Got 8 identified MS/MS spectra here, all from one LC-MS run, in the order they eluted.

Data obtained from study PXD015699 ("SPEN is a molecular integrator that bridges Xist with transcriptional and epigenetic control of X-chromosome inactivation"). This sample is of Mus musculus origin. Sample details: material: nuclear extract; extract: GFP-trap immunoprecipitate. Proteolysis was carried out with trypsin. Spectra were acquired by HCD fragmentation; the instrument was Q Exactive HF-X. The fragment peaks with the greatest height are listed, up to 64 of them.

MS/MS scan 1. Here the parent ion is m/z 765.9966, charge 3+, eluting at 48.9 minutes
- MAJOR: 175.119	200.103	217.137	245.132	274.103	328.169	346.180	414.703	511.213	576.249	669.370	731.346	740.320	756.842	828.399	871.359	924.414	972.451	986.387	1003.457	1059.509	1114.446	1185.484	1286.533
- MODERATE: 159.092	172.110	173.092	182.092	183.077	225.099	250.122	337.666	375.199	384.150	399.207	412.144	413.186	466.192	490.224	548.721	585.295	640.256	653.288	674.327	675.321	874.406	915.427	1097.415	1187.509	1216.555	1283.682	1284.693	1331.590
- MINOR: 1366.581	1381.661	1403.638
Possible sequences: {"AEENNSGVESSGYGSPGPTWDR": "90%"}
Monoisotopic mass: 2294.9676 Da | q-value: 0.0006 | Observed mass: 2294.968 Da
Fragment matches:
159.092: imm. W
173.092: a(2)
175.119: y(1)
183.077: b(2)-H2O
337.666: y(5)^2+
414.703: y(7)^2+
674.327: y(5)
731.346: y(6)
828.399: y(7)
915.427: y(8)
972.451: y(9)
Another precursor seems to contribute: MLTAQDMSYDEAR [z=2] - b(2) 245.132, b(3) 346.180, y(3) 375.199, y(4) 490.224, y(5) 653.288, y(6) 740.320, y(7) 871.359, y(8) 986.387, y(9) 1114.446, y(10) 1185.484, y(11) 1286.533

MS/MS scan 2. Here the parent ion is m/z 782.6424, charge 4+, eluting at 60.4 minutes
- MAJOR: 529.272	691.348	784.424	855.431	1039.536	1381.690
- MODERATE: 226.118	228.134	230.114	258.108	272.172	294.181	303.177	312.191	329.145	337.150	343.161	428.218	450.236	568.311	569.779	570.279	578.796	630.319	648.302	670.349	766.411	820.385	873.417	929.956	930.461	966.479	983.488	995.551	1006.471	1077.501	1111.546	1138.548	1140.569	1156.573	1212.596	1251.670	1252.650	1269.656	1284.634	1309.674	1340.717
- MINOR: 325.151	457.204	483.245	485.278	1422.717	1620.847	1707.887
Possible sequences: {"ANKENLDLNGSILSGGYPGSTPLQHNCSIK": "90%"}
Monoisotopic mass: 3126.5404 Da | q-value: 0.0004 | Observed mass: 3126.540 Da
Fragment matches:
228.134: int. NL
294.181: int. TPL-H2O
312.191: int. TPL
343.161: int. NLD
450.236: y(4)
569.779: b(11)-H2O^2+
570.279: b(11)-NH3^2+
670.349: b(6)
691.348: y(13)^2+
855.431: b(25)^3+
873.417: y(17)^2+
929.956: y(18)^2+
930.461: y(18)^2+ M+1
1039.536: y(9)
1138.548: b(11)-H2O
1140.569: y(10)
1156.573: b(11)
1269.656: b(12)
1284.634: y(12)
1381.690: y(13)

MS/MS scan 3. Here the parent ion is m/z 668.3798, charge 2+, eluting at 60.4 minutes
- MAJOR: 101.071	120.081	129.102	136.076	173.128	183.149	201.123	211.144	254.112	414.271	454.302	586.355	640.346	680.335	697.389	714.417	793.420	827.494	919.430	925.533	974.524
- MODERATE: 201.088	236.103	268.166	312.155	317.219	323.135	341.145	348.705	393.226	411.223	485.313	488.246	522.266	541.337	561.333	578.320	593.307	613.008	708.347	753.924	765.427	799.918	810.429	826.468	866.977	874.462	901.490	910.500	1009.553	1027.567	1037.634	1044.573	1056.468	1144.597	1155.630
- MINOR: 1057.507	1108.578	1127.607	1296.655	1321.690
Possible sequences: {"VDPVVDVASPPLK": "90%"}
Monoisotopic mass: 1334.7446 Da | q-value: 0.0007 | Observed mass: 1334.745 Da
Fragment matches:
129.102: y(1)-H2O
312.155: b(3)
411.223: b(4)
454.302: y(4)
541.337: y(5)
561.333: y(11)^2+
826.468: y(8)
925.533: y(9)
Another precursor seems to contribute: LSAEAAHLPHLRPLPESQPSSSPLLQTAPGIK [z=5] - b(2) 201.123, y(3) 317.219, y(4) 414.271, y(6) 586.355, b(7) 680.335, y(7) 714.417, b(8) 793.420, y(8) 827.494, y(10) 1037.634

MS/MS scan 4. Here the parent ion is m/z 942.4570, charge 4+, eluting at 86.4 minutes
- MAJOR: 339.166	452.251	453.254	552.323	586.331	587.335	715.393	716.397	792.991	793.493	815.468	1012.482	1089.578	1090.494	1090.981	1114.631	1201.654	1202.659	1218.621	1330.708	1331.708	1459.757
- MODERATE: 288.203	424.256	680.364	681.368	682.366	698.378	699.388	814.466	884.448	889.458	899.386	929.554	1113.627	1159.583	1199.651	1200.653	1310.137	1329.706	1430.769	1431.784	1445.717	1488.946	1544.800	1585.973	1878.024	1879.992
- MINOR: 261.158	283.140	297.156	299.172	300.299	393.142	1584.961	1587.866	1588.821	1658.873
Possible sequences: {"RTFSYDEIHGQDSGAEDSIAKQIESLETELELR": "90%"}
Monoisotopic mass: 3765.7970 Da | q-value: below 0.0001 | Observed mass: 3765.799 Da
Fragment matches:
288.203: y(2)
889.458: y(7)
899.386: b(7)
1012.482: b(8)
1089.578: y(9)
1090.494: b(20)^2+
1159.583: y(21)^2+
1218.621: y(10)
1331.708: y(11)
1459.757: y(12)
1587.866: y(13)
1658.873: y(14)

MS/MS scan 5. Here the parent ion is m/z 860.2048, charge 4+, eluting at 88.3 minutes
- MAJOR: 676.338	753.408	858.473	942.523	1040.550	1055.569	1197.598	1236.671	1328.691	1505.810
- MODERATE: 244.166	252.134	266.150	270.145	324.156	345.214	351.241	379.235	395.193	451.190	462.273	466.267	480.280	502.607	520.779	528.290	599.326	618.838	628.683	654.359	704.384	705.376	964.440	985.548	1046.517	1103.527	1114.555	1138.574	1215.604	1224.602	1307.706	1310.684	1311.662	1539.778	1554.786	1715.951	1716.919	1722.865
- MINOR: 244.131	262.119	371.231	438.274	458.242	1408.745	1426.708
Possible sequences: {"DKYSVFNFLTLPEPAPLPTAPVPSEKAPQQR": "90%"}
Monoisotopic mass: 3436.8031 Da | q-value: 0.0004 | Observed mass: 3436.790 Da
Fragment matches:
244.131: b(2)
252.134: int. PTA-H2O
262.119: int. FN
266.150: int. PAP
270.145: int. PTA
324.156: int. PEP
379.235: int. PAPL
395.193: int. PEPA
466.267: int. PTAPV
480.280: int. PLPTA
502.607: y(14)^3+
520.779: y(9)^2+
528.290: y(4)
599.326: y(5)
618.838: y(11)^2+
628.683: y(18)^3+
654.359: y(12)^2+
753.408: y(14)^2+
858.473: y(16)^2+
942.523: y(18)^2+
1040.550: y(9)
1055.569: y(20)^2+
1114.555: b(9)
1197.598: b(10)-H2O
1215.604: b(10)
1236.671: y(11)
1307.706: y(12)
1310.684: b(11)-H2O
1311.662: b(11)-NH3
1328.691: b(11)
1408.745: y(13)
1505.810: y(14)
1554.786: b(13)
1715.951: y(16)
1722.865: b(15)

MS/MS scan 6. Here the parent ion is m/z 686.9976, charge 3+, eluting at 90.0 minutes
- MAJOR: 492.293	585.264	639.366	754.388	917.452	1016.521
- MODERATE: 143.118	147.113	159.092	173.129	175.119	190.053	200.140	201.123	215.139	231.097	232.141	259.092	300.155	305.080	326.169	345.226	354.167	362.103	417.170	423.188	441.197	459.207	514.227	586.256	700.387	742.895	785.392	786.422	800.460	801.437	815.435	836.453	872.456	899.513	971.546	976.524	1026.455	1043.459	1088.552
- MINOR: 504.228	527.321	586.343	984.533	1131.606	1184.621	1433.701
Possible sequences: {"EELSPASSGNAVYDFFIGR": "99%"}
Monoisotopic mass: 2057.9694 Da | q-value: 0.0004 | Observed mass: 2057.971 Da
Fragment matches:
173.129: int. LS-CO
175.119: y(1)
201.123: int. LS
231.097: a(2)
232.141: y(2)
259.092: b(2)
345.226: y(3)
354.167: b(3)-H2O
441.197: b(4)-H2O
459.207: b(4)
492.293: y(4)
514.227: int. PASSGN
639.366: y(5)
754.388: y(6)
917.452: y(7)
1016.521: y(8)
1043.459: b(11)

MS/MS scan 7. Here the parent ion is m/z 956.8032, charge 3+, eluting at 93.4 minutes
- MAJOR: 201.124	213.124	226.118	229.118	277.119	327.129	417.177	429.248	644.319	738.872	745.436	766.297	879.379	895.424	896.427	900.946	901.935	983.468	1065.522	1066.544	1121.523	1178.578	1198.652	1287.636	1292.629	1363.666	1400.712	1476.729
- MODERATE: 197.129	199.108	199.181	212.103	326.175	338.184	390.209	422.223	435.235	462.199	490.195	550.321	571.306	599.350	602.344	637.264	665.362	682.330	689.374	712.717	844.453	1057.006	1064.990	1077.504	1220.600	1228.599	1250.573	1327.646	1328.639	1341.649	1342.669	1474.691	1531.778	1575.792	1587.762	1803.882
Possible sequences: {"EKDDASERGYVILPNDYFEIVEVPA": "90%"}
Monoisotopic mass: 2867.3865 Da | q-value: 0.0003 | Observed mass: 2867.388 Da
Fragment matches:
326.175: int. EVP
327.129: int. PND
490.195: int. PNDY
637.264: int. PNDYF
682.330: b(12)^2+
738.872: b(13)^2+
901.935: b(16)^2+
983.468: b(17)^2+
1057.006: b(18)^2+
1066.544: y(9)
1121.523: b(19)^2+
1250.573: b(11)
1341.649: b(23)^2+
1363.666: b(12)
1476.729: b(13)

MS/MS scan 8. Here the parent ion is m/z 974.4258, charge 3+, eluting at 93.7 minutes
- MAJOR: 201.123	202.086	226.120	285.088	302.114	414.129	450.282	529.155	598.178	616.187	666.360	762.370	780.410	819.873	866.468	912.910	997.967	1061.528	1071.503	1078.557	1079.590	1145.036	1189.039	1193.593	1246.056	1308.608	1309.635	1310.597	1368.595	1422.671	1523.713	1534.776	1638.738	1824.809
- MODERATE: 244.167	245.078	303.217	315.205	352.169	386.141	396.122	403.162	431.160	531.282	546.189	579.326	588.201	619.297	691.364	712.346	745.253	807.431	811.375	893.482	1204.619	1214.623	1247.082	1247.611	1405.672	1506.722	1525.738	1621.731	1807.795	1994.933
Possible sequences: {"WDEDSFFGLWDTNDDQGLNSEFKR": "99%"}
Monoisotopic mass: 2920.2576 Da | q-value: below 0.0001 | Observed mass: 2920.256 Da
Fragment matches:
245.078: int. DE
302.114: b(2)
303.217: y(2)
352.169: int. FFG
403.162: a(3)
431.160: b(3)
450.282: y(3)
531.282: y(9)-NH3^2+
546.189: b(4)
579.326: y(4)
666.360: y(5)
762.370: y(13)^2+
780.410: y(6)
819.873: y(14)^2+
893.482: y(7)
912.910: y(15)^2+
997.967: y(17)^2+
1061.528: y(9)-NH3
1071.503: y(18)^2+
1078.557: y(9)
1145.036: y(19)^2+
1193.593: y(10)
1246.056: y(21)^2+
1308.608: y(11)
1310.597: y(22)^2+
1422.671: y(12)
1523.713: y(13)
1621.731: y(14)-NH3
1638.738: y(14)
1807.795: y(15)-NH3
1824.809: y(15)
1994.933: y(17)